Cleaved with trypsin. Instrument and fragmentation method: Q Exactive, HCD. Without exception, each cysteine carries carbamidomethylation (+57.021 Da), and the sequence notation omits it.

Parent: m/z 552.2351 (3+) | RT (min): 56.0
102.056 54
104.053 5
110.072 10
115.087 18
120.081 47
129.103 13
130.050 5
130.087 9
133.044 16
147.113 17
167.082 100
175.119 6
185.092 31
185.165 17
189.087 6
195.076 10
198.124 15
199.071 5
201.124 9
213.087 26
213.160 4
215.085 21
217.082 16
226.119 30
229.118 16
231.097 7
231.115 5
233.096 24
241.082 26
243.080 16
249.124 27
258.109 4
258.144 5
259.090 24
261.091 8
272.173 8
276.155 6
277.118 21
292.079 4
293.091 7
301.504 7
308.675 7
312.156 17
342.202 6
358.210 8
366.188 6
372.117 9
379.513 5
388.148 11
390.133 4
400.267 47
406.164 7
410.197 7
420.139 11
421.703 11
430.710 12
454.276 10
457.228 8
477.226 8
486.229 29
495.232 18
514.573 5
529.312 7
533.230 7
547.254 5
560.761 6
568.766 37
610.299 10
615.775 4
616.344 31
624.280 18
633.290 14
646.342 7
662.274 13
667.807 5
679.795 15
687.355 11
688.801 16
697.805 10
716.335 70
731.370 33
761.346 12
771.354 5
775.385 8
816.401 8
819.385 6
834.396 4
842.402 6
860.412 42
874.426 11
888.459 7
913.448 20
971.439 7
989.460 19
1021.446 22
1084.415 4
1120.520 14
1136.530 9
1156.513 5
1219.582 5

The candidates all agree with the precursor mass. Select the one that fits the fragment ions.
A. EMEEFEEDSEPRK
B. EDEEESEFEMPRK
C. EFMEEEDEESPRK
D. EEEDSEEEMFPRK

A
Matches (b and y ions) = 17 for A, 2 for B, 10 for C and 3 for D.

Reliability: 99%
Fragment assignments: 102.056 = a1; 104.053 = imm(M); 120.081 = imm(F); 129.103 = y1-H2O; 130.087 = y1-NH3; 147.113 = y1; 233.096 = a2; 243.080 = b2-H2O; 261.091 = b2; 308.675 = y5^2+; 366.188 = y6^2+; 388.148 = int. EEF-H2O; 390.133 = b3; 400.267 = y3; 406.164 = int. EEF; 421.703 = y7-H2O^2+; 430.710 = y7^2+; 486.229 = y8-H2O^2+; 495.232 = y8^2+; 529.312 = y4; 568.766 = y9^2+; 616.344 = y5; 624.280 = y10-H2O^2+; 633.290 = y10^2+; 688.801 = y11-H2O^2+; 697.805 = y11^2+; 731.370 = y6; 842.402 = y7-H2O; 860.412 = y7; 971.439 = y8-H2O; 989.460 = y8; 1136.530 = y9